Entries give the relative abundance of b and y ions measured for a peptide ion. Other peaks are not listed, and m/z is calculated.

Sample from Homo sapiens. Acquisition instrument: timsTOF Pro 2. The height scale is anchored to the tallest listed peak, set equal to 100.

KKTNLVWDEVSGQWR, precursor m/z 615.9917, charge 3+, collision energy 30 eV
361.198,54 <y_2>
366.693,58 <y_6(2+)>
472.288,40 <b_4>
489.257,19 <y_3>
493.277,10 <b_8(2+)>
546.278,41 <y_4>
557.798,54 <b_9(2+)>
581.767,10 <y_9(2+)>
585.372,5 <b_5>
607.332,5 <b_10(2+)>
633.310,100 <y_5>
684.440,32 <b_6>
732.379,57 <y_6>
861.421,27 <y_7>
870.520,29 <b_7>
976.448,26 <y_8>
985.547,5 <b_8>
1114.589,22 <b_9>
1162.528,11 <y_9>
1213.658,11 <b_10>

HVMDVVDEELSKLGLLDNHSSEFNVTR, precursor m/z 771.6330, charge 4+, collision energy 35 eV
237.135,27 <b_2>
463.208,100 <b_8(2+)>
483.202,30 <b_4>
489.278,50 <y_4>
527.729,48 <b_9(2+)>
538.760,68 <y_9(2+)>
582.270,22 <b_5>
584.271,26 <b_10(2+)>
595.781,43 <y_10(2+)>
627.787,19 <b_11(2+)>
636.346,9 <y_5>
653.295,36 <y_11(2+)>
681.339,39 <b_6>
709.837,51 <y_12(2+)>
748.377,24 <b_13(2+)>
765.389,50 <y_6>
766.379,25 <y_13(2+)>
776.887,12 <b_14(2+)>
794.889,85 <y_14(2+)>
796.366,31 <b_7>
851.431,57 <y_15(2+)>
852.421,40 <y_7>
915.479,34 <y_16(2+)>
925.408,53 <b_8>
939.453,80 <y_8>
947.485,31 <b_17(2+)>
958.995,78 <y_17(2+)>
1004.506,38 <b_18(2+)>
1054.451,50 <b_9>
1076.512,40 <y_9>
1080.058,44 <y_19(2+)>
1144.579,10 <y_20(2+)>
1167.535,12 <b_10>
1202.093,9 <y_21(2+)>
1254.567,10 <b_11>
1531.750,18 <y_13>

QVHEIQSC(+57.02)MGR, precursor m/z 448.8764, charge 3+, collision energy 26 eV
262.109,15 <y_4(2+)>
363.181,17 <y_3>
365.193,30 <b_3>
368.193,15 <b_6(2+)>
426.197,100 <y_7(2+)>
494.236,56 <b_4>
523.212,29 <y_4>
607.320,16 <b_5>
610.244,44 <y_5>
738.302,15 <y_6>